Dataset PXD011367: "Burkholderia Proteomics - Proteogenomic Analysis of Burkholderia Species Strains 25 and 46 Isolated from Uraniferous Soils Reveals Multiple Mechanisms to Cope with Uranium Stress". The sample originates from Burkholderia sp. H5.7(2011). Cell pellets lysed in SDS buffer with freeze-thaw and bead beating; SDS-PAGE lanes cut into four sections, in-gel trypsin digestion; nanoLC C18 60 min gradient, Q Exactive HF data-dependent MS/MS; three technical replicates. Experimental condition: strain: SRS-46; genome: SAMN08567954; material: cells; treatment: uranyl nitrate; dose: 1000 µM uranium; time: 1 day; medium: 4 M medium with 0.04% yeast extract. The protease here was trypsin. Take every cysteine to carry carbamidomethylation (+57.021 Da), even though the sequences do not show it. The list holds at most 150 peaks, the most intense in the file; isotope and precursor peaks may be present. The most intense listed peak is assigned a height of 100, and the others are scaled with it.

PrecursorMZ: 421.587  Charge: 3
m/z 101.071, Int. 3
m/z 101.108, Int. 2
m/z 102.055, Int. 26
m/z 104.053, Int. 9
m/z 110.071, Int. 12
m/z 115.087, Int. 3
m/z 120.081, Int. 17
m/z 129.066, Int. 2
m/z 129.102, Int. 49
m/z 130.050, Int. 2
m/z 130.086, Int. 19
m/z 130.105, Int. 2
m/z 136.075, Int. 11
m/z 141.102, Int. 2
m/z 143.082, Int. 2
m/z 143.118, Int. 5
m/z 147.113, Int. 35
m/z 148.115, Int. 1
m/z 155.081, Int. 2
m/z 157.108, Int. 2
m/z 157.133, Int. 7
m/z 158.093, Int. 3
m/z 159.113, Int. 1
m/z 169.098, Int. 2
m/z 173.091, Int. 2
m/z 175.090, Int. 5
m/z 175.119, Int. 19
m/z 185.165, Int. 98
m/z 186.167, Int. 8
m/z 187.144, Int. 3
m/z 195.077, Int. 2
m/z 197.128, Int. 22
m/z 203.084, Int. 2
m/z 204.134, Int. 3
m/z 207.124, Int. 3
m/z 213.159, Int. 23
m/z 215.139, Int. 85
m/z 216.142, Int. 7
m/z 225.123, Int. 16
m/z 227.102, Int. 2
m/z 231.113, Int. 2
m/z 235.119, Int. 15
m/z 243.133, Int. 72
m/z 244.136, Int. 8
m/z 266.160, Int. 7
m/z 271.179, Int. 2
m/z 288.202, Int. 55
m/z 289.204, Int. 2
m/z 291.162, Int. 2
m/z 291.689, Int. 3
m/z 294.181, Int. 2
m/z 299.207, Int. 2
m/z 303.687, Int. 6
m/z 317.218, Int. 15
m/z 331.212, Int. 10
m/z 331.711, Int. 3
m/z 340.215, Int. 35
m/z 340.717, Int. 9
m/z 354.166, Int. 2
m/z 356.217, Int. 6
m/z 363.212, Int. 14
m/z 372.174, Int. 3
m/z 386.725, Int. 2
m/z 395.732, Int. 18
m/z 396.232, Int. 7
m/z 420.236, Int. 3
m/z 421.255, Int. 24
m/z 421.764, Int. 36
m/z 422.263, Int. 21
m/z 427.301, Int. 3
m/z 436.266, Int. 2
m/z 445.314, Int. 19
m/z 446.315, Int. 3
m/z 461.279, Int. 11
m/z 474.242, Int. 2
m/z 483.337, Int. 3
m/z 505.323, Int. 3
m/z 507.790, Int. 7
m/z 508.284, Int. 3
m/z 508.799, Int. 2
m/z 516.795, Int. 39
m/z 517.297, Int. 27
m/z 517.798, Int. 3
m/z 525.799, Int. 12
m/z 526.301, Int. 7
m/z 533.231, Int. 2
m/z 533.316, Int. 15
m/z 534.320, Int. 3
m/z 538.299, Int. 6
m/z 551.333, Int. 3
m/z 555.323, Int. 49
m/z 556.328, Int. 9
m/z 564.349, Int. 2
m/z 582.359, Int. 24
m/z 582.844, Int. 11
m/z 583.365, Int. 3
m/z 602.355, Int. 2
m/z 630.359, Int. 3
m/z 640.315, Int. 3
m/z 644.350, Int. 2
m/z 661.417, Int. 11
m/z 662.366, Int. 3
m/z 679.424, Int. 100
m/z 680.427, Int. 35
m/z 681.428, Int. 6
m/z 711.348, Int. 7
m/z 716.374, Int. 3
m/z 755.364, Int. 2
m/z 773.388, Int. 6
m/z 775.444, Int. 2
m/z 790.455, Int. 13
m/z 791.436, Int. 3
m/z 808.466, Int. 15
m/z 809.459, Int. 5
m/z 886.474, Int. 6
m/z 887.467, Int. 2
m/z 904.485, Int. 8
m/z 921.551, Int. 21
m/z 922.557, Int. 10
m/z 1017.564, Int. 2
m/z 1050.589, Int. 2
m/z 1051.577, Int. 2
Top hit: VLELEPHKGIK (high, 99%)
Modifications: none | Elemental formula: C58H99N15O16 | Explained intensity: 66% | Backbone bonds with an ion: 8 of 10 | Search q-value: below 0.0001 | Residues the ladder does not order: V1-L2, G9-I10
What each peak is: 101.108 = imm(K); 102.055 = imm(E); 110.071 = imm(H); 129.102 = y1-H2O; 130.086 = y1-NH3; 130.105 = y1-H2O M+1; 147.113 = y1; 148.115 = y1 M+1; 159.113 = y3 2+; 185.165 = a2; 186.167 = a2 M+1; 207.124 = internal PH-CO; 213.159 = b2; 215.139 = internal LE-CO; 216.142 = internal LE-CO M+1; 225.123 = internal LE-H2O; 227.102 = internal EP; 235.119 = internal PH; 243.133 = internal LE; 244.136 = internal LE M+1; 266.160 = internal HK; 291.689 = y5 2+; 299.207 = y3-H2O; 317.218 = y3; 340.215 = y6 2+; 340.717 = y6 2+ M+1; 354.166 = internal ELE-H2O; 356.217 = internal LEL; 363.212 = internal PHK; 372.174 = internal ELE; 395.732 = y7-H2O 2+; 396.232 = y7-H2O 2+ M+1; 420.236 = internal PHKG; 427.301 = y4-H2O; 436.266 = internal HKGI; 445.314 = y4; 446.315 = y4 M+1; 461.279 = y8 2+; 516.795 = y9-H2O 2+; 517.297 = y9-H2O 2+ M+1; 517.798 = y9-H2O 2+ M+2; 525.799 = y9 2+; 526.301 = y9 2+ M+1; 533.316 = internal PHKGI; 534.320 = internal PHKGI M+1; 679.424 = y6; 680.427 = y6 M+1; 681.428 = y6 M+2; 790.455 = y7-H2O; 791.436 = y7-NH3; 808.466 = y7; 921.551 = y8; 922.557 = y8 M+1; 1050.589 = y9